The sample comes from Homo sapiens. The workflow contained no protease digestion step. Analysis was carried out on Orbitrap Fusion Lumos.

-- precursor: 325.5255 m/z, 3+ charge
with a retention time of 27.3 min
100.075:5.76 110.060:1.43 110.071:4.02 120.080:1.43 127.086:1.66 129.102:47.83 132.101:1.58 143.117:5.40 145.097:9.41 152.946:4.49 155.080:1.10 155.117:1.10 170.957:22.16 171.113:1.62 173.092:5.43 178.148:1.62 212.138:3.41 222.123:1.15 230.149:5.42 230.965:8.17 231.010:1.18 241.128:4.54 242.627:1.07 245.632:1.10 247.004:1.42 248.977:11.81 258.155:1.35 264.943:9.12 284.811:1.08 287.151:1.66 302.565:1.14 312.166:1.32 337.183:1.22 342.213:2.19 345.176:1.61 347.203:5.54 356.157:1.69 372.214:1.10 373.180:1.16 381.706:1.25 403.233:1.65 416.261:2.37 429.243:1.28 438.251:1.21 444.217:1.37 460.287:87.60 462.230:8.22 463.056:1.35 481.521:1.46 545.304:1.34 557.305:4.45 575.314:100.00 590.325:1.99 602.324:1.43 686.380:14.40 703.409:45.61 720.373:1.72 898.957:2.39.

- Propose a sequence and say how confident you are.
  VATKDTRAL - 0.99

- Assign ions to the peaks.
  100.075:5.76[?] 110.060:1.43[?] 110.071:4.02[?] 120.080:1.43[?] 127.086:1.66[?] 129.102:47.83[?] 132.101:1.58[y1] 143.117:5.40[a2] 145.097:9.41[int. AT-CO] 152.946:4.49[?] 155.080:1.10[int. AT-H2O] 155.117:1.10[?] 170.957:22.16[?] 171.113:1.62[b2] 173.092:5.43[int. AT] 178.148:1.62[?] 212.138:3.41[int. TK-H2O] 222.123:1.15[?] 230.149:5.42[int. TK] 230.965:8.17[?] 231.010:1.18[?] 241.128:4.54[?] 242.627:1.07[?] 245.632:1.10[?] 247.004:1.42[?] 248.977:11.81[?] 258.155:1.35[int. TR] 264.943:9.12[?] 284.811:1.08[?] 287.151:1.66[?] 302.565:1.14[?] 312.166:1.32[?] 337.183:1.22[?] 342.213:2.19[y3-NH3] 345.176:1.61[int. TKD] 347.203:5.54[?] 356.157:1.69[?] 372.214:1.10[?] 373.180:1.16[int. DTR] 381.706:1.25[?] 403.233:1.65[?] 416.261:2.37[?] 429.243:1.28[y8-H2O^2+] 438.251:1.21[y8^2+] 444.217:1.37[int. DTRA] 460.287:87.60[y4] 462.230:8.22[?] 463.056:1.35[?] 481.521:1.46[?] 545.304:1.34[?] 557.305:4.45[y5-H2O] 575.314:100.00[y5] 590.325:1.99[?] 602.324:1.43[?] 686.380:14.40[y6-NH3] 703.409:45.61[y6] 720.373:1.72[?] 898.957:2.39[?].

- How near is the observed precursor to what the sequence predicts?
  Expected m/z 325.5258; deviation -1.0 ppm.